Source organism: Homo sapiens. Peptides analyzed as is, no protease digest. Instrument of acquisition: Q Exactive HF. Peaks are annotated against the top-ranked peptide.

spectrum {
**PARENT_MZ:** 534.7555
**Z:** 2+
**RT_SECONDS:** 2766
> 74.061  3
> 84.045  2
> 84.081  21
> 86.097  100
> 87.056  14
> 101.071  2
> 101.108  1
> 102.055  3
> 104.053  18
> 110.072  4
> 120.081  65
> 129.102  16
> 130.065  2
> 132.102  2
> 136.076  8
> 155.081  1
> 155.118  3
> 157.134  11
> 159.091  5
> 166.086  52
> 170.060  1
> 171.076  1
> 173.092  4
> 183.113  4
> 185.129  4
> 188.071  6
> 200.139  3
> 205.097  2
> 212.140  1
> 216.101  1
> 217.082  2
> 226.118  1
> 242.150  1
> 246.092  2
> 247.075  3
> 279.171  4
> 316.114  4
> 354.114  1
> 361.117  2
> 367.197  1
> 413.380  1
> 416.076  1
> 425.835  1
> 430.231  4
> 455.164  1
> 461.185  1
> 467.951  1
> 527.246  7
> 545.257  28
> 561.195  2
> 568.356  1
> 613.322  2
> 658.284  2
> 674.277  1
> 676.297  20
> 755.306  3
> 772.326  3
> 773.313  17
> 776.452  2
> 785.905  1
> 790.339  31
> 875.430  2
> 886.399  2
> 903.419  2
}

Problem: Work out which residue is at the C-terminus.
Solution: Phenylalanine, F.

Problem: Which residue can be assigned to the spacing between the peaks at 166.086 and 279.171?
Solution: Gap of 113.085 observed, consistent with residue mass 113.084 for leucine or isoleucine (L/I).

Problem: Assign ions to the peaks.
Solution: {"imm(T)": 74.061, "imm(E-H2O)": 84.045, "imm(K-NH3)": 84.081, "imm(L/I)": 86.097, "imm(N)": 87.056, "a1": 101.108, "imm(E)": 102.055, "imm(M)": 104.053, "imm(F)": 120.081, "internal-TA-H2O": 155.081, "y1": 166.086, "internal-TA": 173.092, "b2-H2O": 212.140, "internal-MN": 246.092, "internal-DM": 247.075, "y2": 279.171, "internal-AED": 316.114, "internal-DMN": 361.117, "b4": 430.231, "b5-H2O": 527.246, "b5": 545.257, "b6-H2O": 658.284, "b6": 676.297, "b7-H2O": 772.326, "b7-NH3": 773.313, "b7": 790.339, "a8": 875.430, "b8-NH3": 886.399, "b8": 903.419}

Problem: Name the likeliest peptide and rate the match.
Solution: KTAEDMNLF
Reliability: 99%

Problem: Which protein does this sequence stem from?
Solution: Acyl-CoA 6-desaturase (FADS2, O95864), residues 118 to 126.

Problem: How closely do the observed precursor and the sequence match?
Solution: Calculation gives m/z 534.7551, hence an error of +0.7 ppm.

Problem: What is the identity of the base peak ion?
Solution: The peak at m/z 86.097 is assigned to imm(L/I), which represents the immonium ion of leucine or isoleucine.

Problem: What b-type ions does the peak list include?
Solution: b4, b5, b6, b7 and b8.